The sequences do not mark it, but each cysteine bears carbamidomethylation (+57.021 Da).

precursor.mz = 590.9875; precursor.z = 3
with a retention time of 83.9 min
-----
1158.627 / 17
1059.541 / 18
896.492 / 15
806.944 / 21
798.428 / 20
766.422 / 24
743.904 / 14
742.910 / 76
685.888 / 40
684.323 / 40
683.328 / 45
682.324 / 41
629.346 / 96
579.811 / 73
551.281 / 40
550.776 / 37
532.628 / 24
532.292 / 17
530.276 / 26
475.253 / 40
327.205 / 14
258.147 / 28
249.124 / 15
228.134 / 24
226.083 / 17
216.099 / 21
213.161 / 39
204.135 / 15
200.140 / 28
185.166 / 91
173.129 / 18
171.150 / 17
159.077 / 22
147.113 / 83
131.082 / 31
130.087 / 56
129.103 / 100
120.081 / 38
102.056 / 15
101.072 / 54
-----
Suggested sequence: ASQNLVVLAREDAGAEK [0.99]
Molecular formula: C74H127N23O27
Precursor error: +7.6 ppm
Cleavages seen: 8 of 16
Observed mass: 1769.941 Da
Residues whose order the peaks leave open: A1-S2, L8-D12, A13-E16
Fragment annotation: y1-H2O at 129.103, y12 2+ at 629.346, internal-LV-CO at 185.166, y1 at 147.113, y14 2+ at 742.910, y11 2+ at 579.811, y1-NH3 at 130.087, Imm-Q at 101.072, y5 at 475.253, y13 2+ at 685.888, internal-LV at 213.161, a2 at 131.082, y2-H2O at 258.147, internal-NL-CO at 200.140, y10 2+ at 530.276, internal-NL at 228.134, b2 at 159.077, internal-SQ at 216.099, y15 2+ at 806.944, y15-NH3 2+ at 798.428, y10 at 1059.541, Imm-E at 102.056, internal-NLV at 327.205

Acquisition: Origin (species): Homo sapiens. Sample conditions: method: Q Exactive, LC-MS/MS. Protein digestion was performed with trypsin. Fragmentation type: HCD.